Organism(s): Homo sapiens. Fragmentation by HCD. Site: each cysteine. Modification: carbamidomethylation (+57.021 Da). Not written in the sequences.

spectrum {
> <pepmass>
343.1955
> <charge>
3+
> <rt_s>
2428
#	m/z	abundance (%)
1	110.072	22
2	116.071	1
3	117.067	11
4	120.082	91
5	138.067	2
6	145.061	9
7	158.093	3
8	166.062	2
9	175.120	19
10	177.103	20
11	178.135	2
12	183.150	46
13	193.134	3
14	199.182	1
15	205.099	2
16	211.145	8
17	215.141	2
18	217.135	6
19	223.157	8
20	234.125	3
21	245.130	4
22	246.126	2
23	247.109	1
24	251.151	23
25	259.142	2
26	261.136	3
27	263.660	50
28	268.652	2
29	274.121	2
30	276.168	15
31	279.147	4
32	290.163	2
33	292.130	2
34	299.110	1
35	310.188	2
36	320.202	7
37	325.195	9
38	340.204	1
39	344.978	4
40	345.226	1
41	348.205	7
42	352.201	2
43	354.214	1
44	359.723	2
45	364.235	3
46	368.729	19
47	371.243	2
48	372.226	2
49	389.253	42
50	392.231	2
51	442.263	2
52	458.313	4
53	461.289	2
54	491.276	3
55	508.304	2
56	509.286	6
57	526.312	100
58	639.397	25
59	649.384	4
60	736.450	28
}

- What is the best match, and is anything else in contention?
  SGFPIHLTR
How sure: 0.99

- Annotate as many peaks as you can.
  {"110.072": "imm H", "117.067": "a2", "120.082": "imm F", "145.061": "b2", "158.093": "y1-NH3", "175.120": "y1", "177.103": "GF-CO internal", "183.150": "PI-CO internal", "205.099": "GF internal", "211.145": "PI internal", "215.141": "LT internal", "217.135": "FP-CO internal", "223.157": "IH-CO internal", "245.130": "FP internal", "251.151": "IH internal", "259.142": "y2-NH3", "263.660": "y4^2", "274.121": "b3-H2O", "276.168": "y2", "292.130": "b3", "320.202": "y5^2", "348.205": "PIH internal", "352.201": "HLT internal", "359.723": "y6-H2O^2", "364.235": "IHL internal", "368.729": "y6^2", "371.243": "y3-H2O", "372.226": "y3-NH3", "389.253": "y3", "442.263": "y7^2", "461.289": "PIHL internal", "508.304": "y4-H2O", "509.286": "y4-NH3", "526.312": "y4", "639.397": "y5", "736.450": "y6"}